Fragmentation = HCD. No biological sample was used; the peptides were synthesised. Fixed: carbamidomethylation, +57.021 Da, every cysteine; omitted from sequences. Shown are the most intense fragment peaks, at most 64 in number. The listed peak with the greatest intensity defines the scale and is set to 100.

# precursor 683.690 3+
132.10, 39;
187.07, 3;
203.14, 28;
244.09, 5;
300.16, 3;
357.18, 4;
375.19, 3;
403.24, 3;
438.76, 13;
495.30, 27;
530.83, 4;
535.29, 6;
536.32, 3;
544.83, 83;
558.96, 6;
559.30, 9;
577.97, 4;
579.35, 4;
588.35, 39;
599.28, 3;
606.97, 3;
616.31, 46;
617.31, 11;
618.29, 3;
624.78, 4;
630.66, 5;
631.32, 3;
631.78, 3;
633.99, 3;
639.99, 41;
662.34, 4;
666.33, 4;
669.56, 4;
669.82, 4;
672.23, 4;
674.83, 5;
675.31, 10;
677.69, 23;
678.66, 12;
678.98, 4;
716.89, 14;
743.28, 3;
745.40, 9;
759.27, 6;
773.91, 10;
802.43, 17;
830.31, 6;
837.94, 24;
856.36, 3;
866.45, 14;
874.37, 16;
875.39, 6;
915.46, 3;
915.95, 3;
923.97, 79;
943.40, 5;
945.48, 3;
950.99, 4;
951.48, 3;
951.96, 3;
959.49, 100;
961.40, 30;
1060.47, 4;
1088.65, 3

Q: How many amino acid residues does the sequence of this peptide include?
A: 21 residues.

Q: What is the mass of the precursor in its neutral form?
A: Subtract 1.00728 from the m/z and multiply the result by 3: 2048.048 Da.

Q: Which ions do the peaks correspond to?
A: 132.10 (y1), 203.14 (y2), 375.19 (y4), 874.37 (y10), 961.40 (y11), 1060.47 (y12), 403.24 (b7²⁺), 438.76 (b8²⁺), 495.30 (b9²⁺), 1088.65 (b10), 544.83 (b10²⁺), 588.35 (b11²⁺), 716.89 (b13²⁺), 745.40 (b14²⁺), 773.91 (b15²⁺), 802.43 (b16²⁺), 837.94 (b17²⁺), 866.45 (b18²⁺), 923.97 (b19²⁺), 959.49 (b20²⁺), 300.16 (y3-H2O), 357.18 (y4-H2O), 599.28 (y8-H2O), 856.36 (y10-H2O), 943.40 (y11-H2O), 536.32 (b10-NH3²⁺), 579.35 (b11-H2O²⁺), 677.69 (precursor-H2O³⁺), 187.07 (internal DA), 244.09 (internal AGD)

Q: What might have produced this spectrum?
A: {"KHKPSNLALVSPCGGGAGDAL": "very high"}

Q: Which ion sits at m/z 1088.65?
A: Peak at m/z 1088.65, assigned b10: the first 10 residues (KHKPSNLALV), charge 1+.

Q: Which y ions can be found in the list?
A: y1, y2, y4, y10, y11 and y12.